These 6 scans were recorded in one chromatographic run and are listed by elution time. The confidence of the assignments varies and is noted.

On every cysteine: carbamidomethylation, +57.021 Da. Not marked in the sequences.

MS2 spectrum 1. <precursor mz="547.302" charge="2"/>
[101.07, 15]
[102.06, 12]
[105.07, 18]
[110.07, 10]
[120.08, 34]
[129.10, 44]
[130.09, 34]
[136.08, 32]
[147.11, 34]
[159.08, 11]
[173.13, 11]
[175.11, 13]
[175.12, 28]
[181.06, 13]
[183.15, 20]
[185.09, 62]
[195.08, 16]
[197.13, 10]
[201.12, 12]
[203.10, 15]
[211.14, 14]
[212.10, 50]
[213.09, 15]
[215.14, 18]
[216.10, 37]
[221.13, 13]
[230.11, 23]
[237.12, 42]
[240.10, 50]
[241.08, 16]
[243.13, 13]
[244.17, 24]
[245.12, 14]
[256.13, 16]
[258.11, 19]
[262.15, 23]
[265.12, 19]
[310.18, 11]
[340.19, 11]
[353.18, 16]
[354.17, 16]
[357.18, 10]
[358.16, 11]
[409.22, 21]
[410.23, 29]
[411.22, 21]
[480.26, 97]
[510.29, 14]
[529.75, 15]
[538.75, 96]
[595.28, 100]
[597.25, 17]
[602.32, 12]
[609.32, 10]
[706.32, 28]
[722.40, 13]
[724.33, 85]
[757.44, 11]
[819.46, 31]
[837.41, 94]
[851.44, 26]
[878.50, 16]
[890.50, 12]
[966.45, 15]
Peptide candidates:
1) TTAPLEAVYK with an M+1 precursor [99%]
Matched peaks:
b2-H2O	185.09
y1-H2O	129.10
y1	147.11
y1-NH3	130.09
imm Y	136.08
y7	819.46
y7^2	410.23
b4-H2O	353.18
b3-H2O	256.13
b2	203.10
y6	722.40
a2	175.11
y8	890.50
imm E	102.06
y2	310.18
y5	609.32

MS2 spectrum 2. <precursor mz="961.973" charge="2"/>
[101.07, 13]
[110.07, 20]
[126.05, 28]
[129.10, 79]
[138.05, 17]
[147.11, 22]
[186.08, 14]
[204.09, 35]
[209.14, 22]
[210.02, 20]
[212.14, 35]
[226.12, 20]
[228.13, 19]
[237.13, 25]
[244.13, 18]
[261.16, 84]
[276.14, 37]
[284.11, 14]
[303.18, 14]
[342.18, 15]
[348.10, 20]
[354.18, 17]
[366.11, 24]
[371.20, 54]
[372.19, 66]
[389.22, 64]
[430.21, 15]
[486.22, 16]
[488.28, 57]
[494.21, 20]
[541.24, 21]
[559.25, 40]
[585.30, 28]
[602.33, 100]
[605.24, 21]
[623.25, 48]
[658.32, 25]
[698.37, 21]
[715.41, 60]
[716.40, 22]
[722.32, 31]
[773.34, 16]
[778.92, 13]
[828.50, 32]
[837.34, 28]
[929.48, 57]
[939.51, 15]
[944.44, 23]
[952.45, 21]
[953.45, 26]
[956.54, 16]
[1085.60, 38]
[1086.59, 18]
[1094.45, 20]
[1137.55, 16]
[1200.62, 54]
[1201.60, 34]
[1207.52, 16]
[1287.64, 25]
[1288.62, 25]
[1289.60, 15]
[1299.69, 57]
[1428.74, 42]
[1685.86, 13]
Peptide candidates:
1) MSM(+15.99)KEVDEQLLNVQNK with an M+1 precursor [45%]
2) MSM(+15.99)KEVDEQILNVQNK with an M+1 precursor [45%]
3) M(+15.99)SMKEVDEQLLNVQNK with an M+1 precursor [10%]
Matched peaks for the leading candidate:
y5	602.33
y2	261.16
y1-H2O	129.10
y3-NH3	372.19
y3	389.22
y6	715.41
y11	1299.69
p-CH4SO^2	929.48
y4	488.28
y3-H2O	371.20
y10	1200.62
b5	623.25
y12	1428.74
b5-CH4SO	559.25
y9	1085.60
internal M(+15.99)K	276.14
y7	828.50
b6	722.32
b7	837.34
y5-NH3	585.30
b6-CH4SO	658.32
b3	366.11
y1	147.11
y6-NH3	698.37
b5-H2O	605.24
p-H2O^2	952.45
b4	494.21
b9	1094.45
b3-H2O	348.10
internal LN	228.13
y2-NH3	244.13
y8	956.54
internal DEQL	486.22
b10	1207.52
y8-NH3	939.51
b4-CH4SO	430.21
internal NVQ	342.18
y14-H2O	1685.86
imm Q	101.07
y13^2	778.92

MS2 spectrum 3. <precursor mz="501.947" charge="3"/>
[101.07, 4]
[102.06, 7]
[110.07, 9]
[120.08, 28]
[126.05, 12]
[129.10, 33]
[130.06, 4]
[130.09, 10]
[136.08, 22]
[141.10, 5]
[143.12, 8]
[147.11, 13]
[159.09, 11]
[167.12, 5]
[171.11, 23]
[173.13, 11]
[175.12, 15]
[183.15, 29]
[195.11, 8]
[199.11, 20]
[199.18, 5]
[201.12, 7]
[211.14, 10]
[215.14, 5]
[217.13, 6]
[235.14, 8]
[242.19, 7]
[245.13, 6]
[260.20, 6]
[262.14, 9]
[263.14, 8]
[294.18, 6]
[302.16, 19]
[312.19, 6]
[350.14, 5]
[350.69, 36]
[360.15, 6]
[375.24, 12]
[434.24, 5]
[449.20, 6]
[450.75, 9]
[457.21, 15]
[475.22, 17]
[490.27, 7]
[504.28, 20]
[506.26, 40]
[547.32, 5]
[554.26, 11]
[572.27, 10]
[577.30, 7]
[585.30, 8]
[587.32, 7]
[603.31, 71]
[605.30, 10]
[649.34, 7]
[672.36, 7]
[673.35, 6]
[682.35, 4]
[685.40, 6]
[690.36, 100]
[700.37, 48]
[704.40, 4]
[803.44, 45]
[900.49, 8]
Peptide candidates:
1) LKVYEGIPPPFDK with an M+1 precursor [99%]
Matched peaks:
y5	603.31
y6	700.37
y4	506.26
y6^2	350.69
y1-H2O	129.10
imm F	120.08
imm Y	136.08
y5^2	302.16
internal PPFD	457.21
y1	147.11
internal PPPFD	554.26
y1-NH3	130.09
y2	262.14
y5-H2O	585.30
imm E	102.06
b2	242.19
internal PFD	360.15
b6-NH3	673.35
internal VYEG	449.20
internal YEG	350.14
y6-H2O	682.35

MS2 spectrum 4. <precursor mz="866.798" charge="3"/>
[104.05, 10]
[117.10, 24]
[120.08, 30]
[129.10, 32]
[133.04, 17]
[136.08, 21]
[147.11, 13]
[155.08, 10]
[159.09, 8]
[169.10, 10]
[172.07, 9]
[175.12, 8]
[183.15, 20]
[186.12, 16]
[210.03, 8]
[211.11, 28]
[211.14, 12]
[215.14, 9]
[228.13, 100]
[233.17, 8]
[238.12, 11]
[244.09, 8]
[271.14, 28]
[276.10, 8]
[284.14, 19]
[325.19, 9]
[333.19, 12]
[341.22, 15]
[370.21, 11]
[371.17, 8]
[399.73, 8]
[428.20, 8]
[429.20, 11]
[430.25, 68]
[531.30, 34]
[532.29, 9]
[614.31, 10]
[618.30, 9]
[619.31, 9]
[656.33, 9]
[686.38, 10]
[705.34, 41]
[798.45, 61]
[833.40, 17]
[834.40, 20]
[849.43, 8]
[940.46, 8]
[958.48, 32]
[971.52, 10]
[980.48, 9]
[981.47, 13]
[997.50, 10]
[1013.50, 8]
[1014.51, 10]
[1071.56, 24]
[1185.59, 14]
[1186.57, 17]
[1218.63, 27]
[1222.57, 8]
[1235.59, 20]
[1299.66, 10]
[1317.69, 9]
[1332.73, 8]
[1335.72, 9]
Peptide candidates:
1) VQLDAEGKPINTLFLCPAVTPWK with an M+1 precursor [98%]
Matched peaks:
b2	228.13
y3	430.25
y7	798.45
y4	531.30
y1-H2O	129.10
y8	958.48
imm F	120.08
b2-NH3	211.11
y10	1218.63
y9	1071.56
internal PI-CO	183.15
internal PW	284.14
imm C(cam)	133.04
internal GK	186.12
b3	341.22
y1	147.11
internal PI	211.14
y2	333.19
internal LDAE	429.20
internal PA	169.10
b6	656.33
internal TL	215.14
internal PIN	325.19
imm W	159.09
y8-H2O	940.46
y7^2	399.73
internal LCP	371.17

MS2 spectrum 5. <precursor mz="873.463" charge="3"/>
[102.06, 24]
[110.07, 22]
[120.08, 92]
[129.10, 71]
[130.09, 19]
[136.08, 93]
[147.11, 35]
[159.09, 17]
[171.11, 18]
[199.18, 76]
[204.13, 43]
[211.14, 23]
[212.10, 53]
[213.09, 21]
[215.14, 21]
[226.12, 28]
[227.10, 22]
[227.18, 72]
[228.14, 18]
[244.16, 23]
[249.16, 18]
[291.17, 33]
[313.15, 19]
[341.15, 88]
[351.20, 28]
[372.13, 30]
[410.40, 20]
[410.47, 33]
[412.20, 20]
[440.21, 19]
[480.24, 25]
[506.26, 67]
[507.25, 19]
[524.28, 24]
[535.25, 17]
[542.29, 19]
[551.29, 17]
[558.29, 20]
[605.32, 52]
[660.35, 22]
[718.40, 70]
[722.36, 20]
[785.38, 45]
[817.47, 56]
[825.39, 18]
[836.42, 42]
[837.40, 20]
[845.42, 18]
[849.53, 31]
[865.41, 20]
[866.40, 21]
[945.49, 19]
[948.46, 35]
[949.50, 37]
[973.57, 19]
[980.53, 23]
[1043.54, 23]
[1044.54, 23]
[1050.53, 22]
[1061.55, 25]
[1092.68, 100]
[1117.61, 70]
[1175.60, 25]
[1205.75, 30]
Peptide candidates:
1) LLVDTENYLPNEVSGGVVLVSQSGK with an M+1 precursor [95%]
Matched peaks:
imm Y	136.08
internal PNE	341.15
a2	199.18
b2	227.18
y1-H2O	129.10
y12	1117.61
y7	718.40
y5	506.26
y8	817.47
y6	605.32
y2	204.13
b8	948.46
y1	147.11
y3	291.17
b9	1061.55
imm E	102.06
b9-NH3	1044.54
b9-H2O	1043.54
y1-NH3	130.09
y10	973.57
internal PNEV	440.21

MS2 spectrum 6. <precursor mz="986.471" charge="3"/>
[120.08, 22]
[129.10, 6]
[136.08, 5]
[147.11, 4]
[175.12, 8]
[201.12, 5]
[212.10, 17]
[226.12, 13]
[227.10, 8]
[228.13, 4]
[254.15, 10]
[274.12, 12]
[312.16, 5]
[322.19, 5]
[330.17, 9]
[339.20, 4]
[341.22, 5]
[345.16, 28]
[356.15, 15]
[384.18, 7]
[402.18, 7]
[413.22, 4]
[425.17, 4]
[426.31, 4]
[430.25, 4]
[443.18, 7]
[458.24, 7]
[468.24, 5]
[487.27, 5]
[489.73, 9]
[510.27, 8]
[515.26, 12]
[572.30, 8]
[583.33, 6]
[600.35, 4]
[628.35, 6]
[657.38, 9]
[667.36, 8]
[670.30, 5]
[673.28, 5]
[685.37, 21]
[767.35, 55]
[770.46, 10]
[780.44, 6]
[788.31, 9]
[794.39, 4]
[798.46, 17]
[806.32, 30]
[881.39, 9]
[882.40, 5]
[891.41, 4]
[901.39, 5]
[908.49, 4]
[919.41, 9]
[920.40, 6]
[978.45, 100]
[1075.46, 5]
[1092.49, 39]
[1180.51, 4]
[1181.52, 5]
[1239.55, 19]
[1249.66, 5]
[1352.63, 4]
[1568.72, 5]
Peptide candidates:
1) LCAIGLGIPEESFTDLFNPNPCSTFR with an M+2 precursor [99%]
Matched peaks:
y8	978.45
y6	767.35
y9	1092.49
b3	345.16
imm F	120.08
b7	685.37
y10	1239.55
internal NP	212.10
b8	798.46
internal PEE	356.15
b2	274.12
b5	515.26
a8	770.46
a7	657.38
y7	881.39
y8^2	489.73
internal TDL	330.17
internal PE	227.10
y4	510.27
y1	175.12
b7-H2O	667.36
internal CAIG	402.18
b4	458.24
internal PEES	443.18
y6^2	384.18
b8-H2O	780.44
b6	628.35
y2	322.19
y13	1568.72
internal IGLG	341.22
internal TDL-H2O	312.16
a5	487.27
y9-NH3	1075.46
y5	670.30
internal GLG	228.13
y11	1352.63
a6	600.35
a4	430.25

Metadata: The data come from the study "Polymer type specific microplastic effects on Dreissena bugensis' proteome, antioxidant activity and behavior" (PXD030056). Sample origin: Dreissena rostriformis bugensis. Experimental condition: material: digestive gland. Protease for the digest: trypsin. The instrument was Q Exactive HF-X.